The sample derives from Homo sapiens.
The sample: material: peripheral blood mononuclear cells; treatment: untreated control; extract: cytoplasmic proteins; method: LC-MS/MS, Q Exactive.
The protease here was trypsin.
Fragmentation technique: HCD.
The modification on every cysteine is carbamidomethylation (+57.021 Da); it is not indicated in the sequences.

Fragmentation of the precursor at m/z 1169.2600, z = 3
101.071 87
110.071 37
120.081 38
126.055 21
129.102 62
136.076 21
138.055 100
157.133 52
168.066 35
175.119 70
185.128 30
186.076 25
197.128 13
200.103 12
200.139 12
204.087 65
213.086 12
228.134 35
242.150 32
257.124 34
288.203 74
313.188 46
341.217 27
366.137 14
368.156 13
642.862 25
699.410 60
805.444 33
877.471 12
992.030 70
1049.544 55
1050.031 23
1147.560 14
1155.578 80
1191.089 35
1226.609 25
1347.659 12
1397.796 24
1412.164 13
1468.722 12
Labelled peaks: {"imm(Q)": 101.07, "a2": 157.13, "y1": 175.12, "b2": 185.13, "internal-QA": 200.10, "internal-PD": 213.09, "internal-GAV": 228.13, "internal-LQ": 242.15, "internal-QAG": 257.12, "y2": 288.20, "b3": 313.19, "internal-LGAV": 341.22, "y11²⁺": 642.86, "y12²⁺": 699.41, "y14²⁺": 805.44, "y16²⁺": 877.47, "y18²⁺": 992.03, "y19²⁺": 1049.54, "y21²⁺": 1155.58, "y22²⁺": 1191.09, "y23²⁺": 1226.61, "y25²⁺": 1347.66, "y12": 1397.80, "y26²⁺": 1412.16, "y27²⁺": 1468.72}
Match: ALQAGQLENQAAPDDTQGSPDLGAVELRIEELR as its M+1 isotope
Est. probability: 0.90
Mods: none
Share of listed intensity explained: 66%
Bonds covered: 16 of 32
Protein match: Serine/threonine-protein kinase N1 (PKN1, Q16512)
Species: Homo sapiens
Neutral mass: 3504.758 Da (M+1 peak)
Order not fixed by the main ion series: A1-L2, A4-Q6, N9-Q10, P13-D14, T16-Q17, G18-S19, P20-D21, G23-E31